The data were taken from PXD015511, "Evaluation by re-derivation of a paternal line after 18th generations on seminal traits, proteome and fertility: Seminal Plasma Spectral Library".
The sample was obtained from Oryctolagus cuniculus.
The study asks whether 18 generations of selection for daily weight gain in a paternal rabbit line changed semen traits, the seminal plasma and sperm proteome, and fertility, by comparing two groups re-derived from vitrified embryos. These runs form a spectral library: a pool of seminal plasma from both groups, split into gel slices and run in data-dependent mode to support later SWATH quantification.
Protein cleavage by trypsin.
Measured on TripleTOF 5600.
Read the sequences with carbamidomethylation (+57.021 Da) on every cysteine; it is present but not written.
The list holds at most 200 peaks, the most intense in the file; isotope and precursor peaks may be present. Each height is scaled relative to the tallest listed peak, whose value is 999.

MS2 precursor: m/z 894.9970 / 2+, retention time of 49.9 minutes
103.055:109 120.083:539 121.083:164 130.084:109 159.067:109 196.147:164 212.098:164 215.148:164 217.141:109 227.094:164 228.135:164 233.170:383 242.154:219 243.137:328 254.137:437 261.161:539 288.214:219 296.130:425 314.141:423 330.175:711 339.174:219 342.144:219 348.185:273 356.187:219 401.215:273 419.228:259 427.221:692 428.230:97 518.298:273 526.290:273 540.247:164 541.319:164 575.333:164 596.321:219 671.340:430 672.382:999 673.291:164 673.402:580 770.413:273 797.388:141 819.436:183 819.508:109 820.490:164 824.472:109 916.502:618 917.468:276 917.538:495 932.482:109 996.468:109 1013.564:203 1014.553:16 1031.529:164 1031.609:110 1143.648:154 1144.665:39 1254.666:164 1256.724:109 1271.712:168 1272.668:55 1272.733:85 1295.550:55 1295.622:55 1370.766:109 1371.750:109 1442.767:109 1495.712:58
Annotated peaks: 672.382 y6 | 330.175 b3-H2O | 427.221 int(PSEL) | 916.502 y8 | 120.083 F immonium | 261.161 b2 | 671.340 int(PFPSEL) | 348.185 b3 | 401.215 b4-H2O | 518.298 b5 | 526.290 int(PSELV) | 419.228 b4 | 1271.712 y11 | 575.333 y5 | 1254.666 y11-NH3 | 1143.648 y10 | 130.084 y1-NH3 | 1370.766 y12
ID: FLSAVQLNPFPSELVK
Match confidence: 90%
Calculated monoisotopic mass: 1787.9822 Da; Backbone bonds with an ion: 8 of 15; Measured neutral mass: 1787.979 Da; Stretches of unproven order: F1-L2, L7-N8, P9-F10, S12-K16